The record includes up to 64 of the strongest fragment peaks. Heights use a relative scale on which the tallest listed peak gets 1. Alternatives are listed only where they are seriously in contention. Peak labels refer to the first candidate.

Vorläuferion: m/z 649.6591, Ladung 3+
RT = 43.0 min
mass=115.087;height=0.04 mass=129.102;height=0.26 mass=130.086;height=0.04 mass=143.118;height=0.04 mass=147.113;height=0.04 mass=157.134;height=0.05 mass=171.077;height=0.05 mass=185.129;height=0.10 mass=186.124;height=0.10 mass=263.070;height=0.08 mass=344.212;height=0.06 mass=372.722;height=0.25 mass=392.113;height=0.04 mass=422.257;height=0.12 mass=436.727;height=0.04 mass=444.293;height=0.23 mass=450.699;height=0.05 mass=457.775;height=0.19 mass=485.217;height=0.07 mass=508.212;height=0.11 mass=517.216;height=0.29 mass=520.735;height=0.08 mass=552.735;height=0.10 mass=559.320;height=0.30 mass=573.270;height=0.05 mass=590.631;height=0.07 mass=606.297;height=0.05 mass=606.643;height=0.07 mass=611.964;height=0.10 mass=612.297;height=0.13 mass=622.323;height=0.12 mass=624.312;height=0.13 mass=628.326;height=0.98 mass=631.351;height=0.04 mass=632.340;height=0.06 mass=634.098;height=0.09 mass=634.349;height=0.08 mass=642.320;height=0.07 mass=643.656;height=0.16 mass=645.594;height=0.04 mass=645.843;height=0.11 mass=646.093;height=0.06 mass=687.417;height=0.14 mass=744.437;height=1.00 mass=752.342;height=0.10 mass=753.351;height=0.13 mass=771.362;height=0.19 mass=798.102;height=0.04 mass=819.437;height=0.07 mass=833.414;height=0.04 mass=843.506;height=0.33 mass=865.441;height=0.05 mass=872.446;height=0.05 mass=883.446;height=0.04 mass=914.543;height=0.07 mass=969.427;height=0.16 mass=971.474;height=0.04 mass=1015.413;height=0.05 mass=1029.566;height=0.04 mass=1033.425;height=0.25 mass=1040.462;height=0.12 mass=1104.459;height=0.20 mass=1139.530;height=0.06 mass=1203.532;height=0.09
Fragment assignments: 444.29 -> y4, 559.32 -> y5, 687.42 -> y6, 344.21 -> y6++, 744.44 -> y7, 372.72 -> y7++, 843.51 -> y8, 422.26 -> y8++, 914.54 -> y9, 457.78 -> y9++, 1029.57 -> y10, 606.64 -> y17+++, 642.32 -> b6, 771.36 -> b7, 1033.43 -> b9, 517.22 -> b9++, 1104.46 -> b10, 552.74 -> b10++, 1203.53 -> b11, 752.34 -> b14++, 872.45 -> y16-NH3++, 624.31 -> b6-H2O, 753.35 -> b7-H2O, 450.70 -> b8-H2O++, 969.43 -> b9-CH4SO, 1015.41 -> b9-H2O, 508.21 -> b9-H2O++, 1040.46 -> b10-CH4SO, 1139.53 -> b11-CH4SO, 628.33 -> prec-CH4SO+++, 643.66 -> prec-H2O+++, 186.12 -> internal GK, 263.07 -> internal M[Oxidation]D, 392.11 -> internal EM[Oxidation]D
What it could be:
1. EGAREVEM[Oxidation]DAVGKDGRVI (0.99)
Calculated mass: 1945.9527 Da
Mass error: +1.4 ppm
Bond coverage: 10 of 17
Protein: Carbamoyl-phosphate synthase [ammonia], mitochondrial (CPS1, P31327)
Location: 1171-1188
Taxon: Homo sapiens
Order not fixed by the main ion series: G2-V6, G15-I18

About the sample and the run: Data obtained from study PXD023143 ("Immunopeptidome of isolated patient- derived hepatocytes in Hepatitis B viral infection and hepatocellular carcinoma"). The sample analysed here came from Homo sapiens. Undigested sample; no protease applied. Run on Orbitrap Fusion Lumos, fragmented with HCD.